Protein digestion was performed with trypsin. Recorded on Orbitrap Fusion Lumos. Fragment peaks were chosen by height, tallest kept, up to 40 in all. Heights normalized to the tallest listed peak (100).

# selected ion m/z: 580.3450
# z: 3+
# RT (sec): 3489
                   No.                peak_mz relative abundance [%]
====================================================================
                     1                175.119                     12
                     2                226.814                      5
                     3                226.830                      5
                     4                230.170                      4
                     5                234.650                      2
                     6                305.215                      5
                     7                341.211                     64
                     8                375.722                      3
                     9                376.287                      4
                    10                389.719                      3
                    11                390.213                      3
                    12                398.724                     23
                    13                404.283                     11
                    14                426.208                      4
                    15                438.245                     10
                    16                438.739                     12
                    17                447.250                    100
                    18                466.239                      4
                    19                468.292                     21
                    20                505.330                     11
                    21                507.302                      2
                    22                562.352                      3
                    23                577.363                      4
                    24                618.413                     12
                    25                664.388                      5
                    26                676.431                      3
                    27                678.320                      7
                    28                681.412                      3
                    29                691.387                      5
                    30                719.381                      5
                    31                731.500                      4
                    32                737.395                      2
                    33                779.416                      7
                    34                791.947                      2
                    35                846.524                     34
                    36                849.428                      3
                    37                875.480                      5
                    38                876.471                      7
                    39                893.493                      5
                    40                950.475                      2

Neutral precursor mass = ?
By the relation M = (m/z − 1.00728) × 3, M is 1738.013 Da.

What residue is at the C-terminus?
Arginine, written R.

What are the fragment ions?
y1 +R: 175.12
y4 +PPV: 468.29
y4++: 234.65
y6 +GR: 681.41
y6++: 341.21
y7++ +N[+0.9840]: 398.72
y8 +P: 893.49
y8++: 447.25
b1 +[+304.2071]-V: 404.28
b2 +T: 505.33
b3 +I: 618.41
b4 +I: 731.50
b5 +D: 846.52
y6-NH3: 664.39
y7-NH3: 779.42
y7-NH3++: 390.21
y8-NH3: 876.47
y8-NH3++: 438.74
a1: 376.29
internal PN[+0.9840]GR: 426.21
intact tag: 305.22

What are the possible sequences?
[+304.2071]-VTIIDPN[+0.9840]GRPPVR - 0.99